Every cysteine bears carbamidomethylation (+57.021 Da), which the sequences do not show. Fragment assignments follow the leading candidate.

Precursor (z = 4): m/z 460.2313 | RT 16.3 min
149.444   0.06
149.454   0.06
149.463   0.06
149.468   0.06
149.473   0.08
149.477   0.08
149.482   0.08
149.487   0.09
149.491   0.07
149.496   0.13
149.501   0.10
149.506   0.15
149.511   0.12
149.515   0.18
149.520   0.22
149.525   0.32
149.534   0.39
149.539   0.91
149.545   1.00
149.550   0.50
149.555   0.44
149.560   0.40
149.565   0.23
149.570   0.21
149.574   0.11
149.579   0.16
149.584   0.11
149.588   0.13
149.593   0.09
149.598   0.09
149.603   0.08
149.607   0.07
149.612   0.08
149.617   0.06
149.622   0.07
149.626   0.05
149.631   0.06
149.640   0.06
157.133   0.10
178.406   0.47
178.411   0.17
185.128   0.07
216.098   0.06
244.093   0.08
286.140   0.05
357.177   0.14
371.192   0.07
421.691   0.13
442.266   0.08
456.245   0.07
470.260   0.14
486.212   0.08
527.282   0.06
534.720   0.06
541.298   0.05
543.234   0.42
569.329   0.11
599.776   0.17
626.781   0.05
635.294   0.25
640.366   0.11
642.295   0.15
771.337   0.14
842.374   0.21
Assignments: a(2) (157.133), b(2) (185.128), GEV internal (286.140), LNE internal (357.177), b(4) (371.192), y(7)²⁺ (421.691), a(5) (442.266), b(5) (470.260), y(8)²⁺ (486.212), y(9)-NH3²⁺ (534.720), y(9)²⁺ (543.234), b(6) (569.329), y(10)²⁺ (599.776), y(11)-NH3²⁺ (626.781), y(11)²⁺ (635.294), b(7) (640.366), y(5) (642.295), y(6) (771.337), y(7) (842.374)
Best match: IAGEVVALNEAESNHER (0.99)
Calculated mass: 1836.8966 Da | Bonds covered: 10 of 16 | Protein: DmX-like protein 1 (DMXL1, Q9Y485) | Location: 1353-1369 | Species: Homo sapiens | Precursor neutral mass: 1836.896 Da | Specificity: one end was not made by the enzyme | Residues the ladder does not order: I1-A2, G3-E4, S13-R17

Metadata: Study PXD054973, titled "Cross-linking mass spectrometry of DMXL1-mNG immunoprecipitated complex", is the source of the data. The sample was prepared from Homo sapiens. Recorded for this sample: strain: U2OS; material: cells; genotype: DMXL1-mNeonGreen tagged; extract: anti-mNeonGreen immunoprecipitate, DSSO cross-linked peptides. The proteins were cleaved with trypsin. The measurements used Orbitrap Fusion Lumos as the mass spectrometer and HCD for fragmentation.